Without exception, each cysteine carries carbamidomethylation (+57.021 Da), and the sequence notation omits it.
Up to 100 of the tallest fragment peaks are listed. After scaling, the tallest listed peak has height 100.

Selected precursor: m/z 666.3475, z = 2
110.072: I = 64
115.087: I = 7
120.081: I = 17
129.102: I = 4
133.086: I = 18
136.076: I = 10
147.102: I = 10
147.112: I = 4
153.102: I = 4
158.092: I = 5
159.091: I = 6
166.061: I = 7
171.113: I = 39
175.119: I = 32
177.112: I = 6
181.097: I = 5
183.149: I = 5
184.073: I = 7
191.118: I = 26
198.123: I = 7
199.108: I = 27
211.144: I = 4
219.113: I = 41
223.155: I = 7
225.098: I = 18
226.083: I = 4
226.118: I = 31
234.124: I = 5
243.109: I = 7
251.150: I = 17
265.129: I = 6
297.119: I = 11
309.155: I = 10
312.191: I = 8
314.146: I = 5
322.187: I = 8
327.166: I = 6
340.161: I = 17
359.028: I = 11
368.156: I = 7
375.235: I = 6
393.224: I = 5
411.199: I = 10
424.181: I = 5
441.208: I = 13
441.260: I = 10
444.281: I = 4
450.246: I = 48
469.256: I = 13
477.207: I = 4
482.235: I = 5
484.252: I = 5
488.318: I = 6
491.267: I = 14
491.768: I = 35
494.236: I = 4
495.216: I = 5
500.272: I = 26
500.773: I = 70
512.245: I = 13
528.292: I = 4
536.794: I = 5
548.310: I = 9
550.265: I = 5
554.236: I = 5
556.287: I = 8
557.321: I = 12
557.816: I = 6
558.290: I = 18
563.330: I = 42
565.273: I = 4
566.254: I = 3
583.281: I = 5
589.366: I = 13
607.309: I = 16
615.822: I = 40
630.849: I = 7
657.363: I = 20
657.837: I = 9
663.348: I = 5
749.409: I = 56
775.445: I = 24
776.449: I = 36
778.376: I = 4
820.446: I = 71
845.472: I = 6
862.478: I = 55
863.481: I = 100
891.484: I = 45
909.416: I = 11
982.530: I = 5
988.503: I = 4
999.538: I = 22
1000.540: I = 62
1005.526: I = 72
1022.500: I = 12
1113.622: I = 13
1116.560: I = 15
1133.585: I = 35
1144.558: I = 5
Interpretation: TPQNAAWLGAFR (almost certain, 99%)
Modifications: none; Molecular formula: C61H90N18O16; Theoretical neutral mass: 1330.6782 Da; Precursor mass error: +1.7 ppm; Cleavages seen: 11 of 11; Source protein: Phospholipase D/Transphosphatidylase (A0A0F7SHH0); Location: 720-731; Order not fixed by the main ion series: none
Marked peaks:
  1005.526 y9
  820.446 y7
  749.409 y6
  450.246 y4
  891.484 y8
  563.330 y5
  615.822 y11²⁺
  171.113 a2
  1133.585 y10
  175.119 y1
  199.108 b2
  340.161 int PQN
  120.081 immonium F
  607.309 y11-NH3²⁺
  1116.560 y10-NH3
  512.245 b5
  441.208 b4
  309.155 b3-H2O
  411.199 int PQNA
  657.837 prec-NH3²⁺
  322.187 y2
  327.166 b3
  159.091 immonium W
  424.181 b4-NH3
  314.146 int QNA
  181.097 b2-H2O
  484.252 a5
  583.281 b6
  495.216 b5-NH3
  393.224 y3
  482.235 int PQNAA
  158.092 y1-NH3
  988.503 y9-NH3
  494.236 b5-H2O
  565.273 b6-H2O
  566.254 b6-NH3

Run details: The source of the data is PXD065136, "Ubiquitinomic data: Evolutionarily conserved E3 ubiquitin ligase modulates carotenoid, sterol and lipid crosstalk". The sample under study is from Phaffia rhodozyma. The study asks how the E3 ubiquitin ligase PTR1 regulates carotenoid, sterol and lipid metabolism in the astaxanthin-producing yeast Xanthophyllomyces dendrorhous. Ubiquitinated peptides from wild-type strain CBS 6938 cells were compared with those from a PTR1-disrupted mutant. Recorded for this sample: strain: CBS 6938; genotype: wild type; material: cells; time: 12 h culture; extract: K-ε-GG ubiquitin remnant peptide enrichment. Cleavage enzyme: trypsin. The instrument in this experiment was Q Exactive HF-X; ions were fragmented by HCD.